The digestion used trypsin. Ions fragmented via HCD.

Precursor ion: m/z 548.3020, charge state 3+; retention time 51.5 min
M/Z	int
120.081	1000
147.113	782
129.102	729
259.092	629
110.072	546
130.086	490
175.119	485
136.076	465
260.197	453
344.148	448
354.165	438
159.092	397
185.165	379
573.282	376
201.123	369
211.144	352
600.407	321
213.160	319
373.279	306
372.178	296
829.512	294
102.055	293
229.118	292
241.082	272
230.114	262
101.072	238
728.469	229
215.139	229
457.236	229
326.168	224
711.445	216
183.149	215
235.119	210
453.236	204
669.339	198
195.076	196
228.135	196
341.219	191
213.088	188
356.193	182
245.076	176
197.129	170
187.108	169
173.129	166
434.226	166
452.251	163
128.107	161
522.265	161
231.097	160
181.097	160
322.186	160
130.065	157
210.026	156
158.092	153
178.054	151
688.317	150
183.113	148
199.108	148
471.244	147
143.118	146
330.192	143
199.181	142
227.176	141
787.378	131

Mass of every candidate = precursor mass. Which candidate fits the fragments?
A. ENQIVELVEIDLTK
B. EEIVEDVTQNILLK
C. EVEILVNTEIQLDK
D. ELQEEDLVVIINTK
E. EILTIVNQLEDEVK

Option B, EEIVEDVTQNILLK. Matched fragment ions of the b and y series: 1 for A, 9 for B, 3 for C, 1 for D and 1 for E.

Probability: 99%
Interpreted peaks: y1 (147.113) | y1-18 (129.102) | b2 (259.092) | y1-17 (130.086) | y2 (260.197) | b3-18 (354.165) | y5 (600.407) | y3 (373.279) | b3 (372.178) | y7 (829.512) | a1 (102.055) | b2-18 (241.082) | immonium Q (101.072) | y6 (728.469) | y6-17 (711.445) | b4-18 (453.236) | internal NIL (341.219) | internal QNI (356.193) | a2 (231.097) | b4 (471.244)